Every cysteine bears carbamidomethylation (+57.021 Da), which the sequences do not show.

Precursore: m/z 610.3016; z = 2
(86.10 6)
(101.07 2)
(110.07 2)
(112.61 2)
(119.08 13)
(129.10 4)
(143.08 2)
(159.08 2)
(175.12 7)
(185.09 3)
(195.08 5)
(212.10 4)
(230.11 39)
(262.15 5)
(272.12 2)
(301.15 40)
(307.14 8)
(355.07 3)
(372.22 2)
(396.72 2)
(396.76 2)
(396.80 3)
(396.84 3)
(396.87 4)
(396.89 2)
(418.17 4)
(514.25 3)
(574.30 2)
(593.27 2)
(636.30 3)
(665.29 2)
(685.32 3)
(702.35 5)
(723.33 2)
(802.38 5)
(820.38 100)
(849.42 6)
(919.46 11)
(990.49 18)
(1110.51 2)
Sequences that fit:
* TQAVPSSLECK, probability 99%
Mods: only the fixed ones
Elemental formula: C50H86N14O19S
Calculated monoisotopic mass: 1218.5914 Da
Error: -2.3 ppm
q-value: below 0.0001
Observed mass: 1218.589 Da
Stretches of unproven order: T1-Q2, S7-E9, C10-K11
Peak assignments:
| m/z | ion |
|---|---|
| 86.10 | immonium L/I |
| 101.07 | immonium Q |
| 129.10 | y1-H2O |
| 185.09 | int PS |
| 212.10 | b2-H2O |
| 230.11 | b2 |
| 272.12 | int PSS |
| 301.15 | b3 |
| 307.14 | y2 |
| 418.17 | y3-H2O |
| 514.25 | int PSSLE |
| 636.30 | y5 |
| 723.33 | y6 |
| 802.38 | y7-H2O |
| 820.38 | y7 |
| 919.46 | y8 |
| 990.49 | y9 |

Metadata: Organism of origin: Schistosoma mansoni. Recorded for this sample: material: esophageal fragment of adult worm; time: adult, 45 days after mouse infection. Proteolysis was carried out with trypsin. Recorded on Q Exactive HF.